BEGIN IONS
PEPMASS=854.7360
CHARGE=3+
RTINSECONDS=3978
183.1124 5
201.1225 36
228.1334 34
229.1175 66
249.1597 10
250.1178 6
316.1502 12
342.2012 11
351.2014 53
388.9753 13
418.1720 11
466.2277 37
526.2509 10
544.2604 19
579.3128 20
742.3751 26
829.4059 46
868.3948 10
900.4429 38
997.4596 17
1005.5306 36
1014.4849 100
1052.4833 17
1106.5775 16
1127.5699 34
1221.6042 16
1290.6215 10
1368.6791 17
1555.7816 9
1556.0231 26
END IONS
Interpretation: VELSDINGDAGSNYINASYIDGFK
Probability: 0.99
Calculated monoisotopic mass: 2561.1922 Da
Precursor error: -2.3 ppm
Backbone bonds with an ion: 11 of 23
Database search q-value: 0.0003
Protein match: Receptor-type tyrosine-protein phosphatase C (PTPRC, A0AAA9S9Q3)
Position in protein: 723-746
Protein's organism: Bos taurus
Precursor neutral mass: 2561.186 Da
Residues whose order the peaks leave open: V1-E2, S4-D5, I6-N13, I15-N16, G22-K24
Interpreted peaks: 351.20 (y3); 466.23 (y4); 579.31 (y5); 742.38 (y6); 829.41 (y7); 900.44 (y8); 1127.57 (y10); 1290.62 (y11); 229.12 (b2); 342.20 (b3); 544.26 (b5); 526.25 (b5-H2O); 201.12 (a2); 316.15 (int. LSD)
Apparently also in the isolation window: INLFDTPLETQYVR, charge 2, m/z 854.95; its peaks: 228.13 (b2); 1005.53 (y8); 1106.58 (y9); 1221.60 (y10); 1368.68 (y11)

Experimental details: Taxon: Bos taurus. Recorded for this sample: strain: TBL20 (BL20 infected with Theileria annulata Hissar); material: extracellular vesicles from culture supernatant; treatment: Theileria annulata infection; time: 12 hours conditioning; medium: RPMI with 20% EV-depleted fetal calf serum; extract: ultracentrifugation EV pellet, tryptic digest. The peptides come from proteins digested with trypsin. MS instrument: Q Exactive.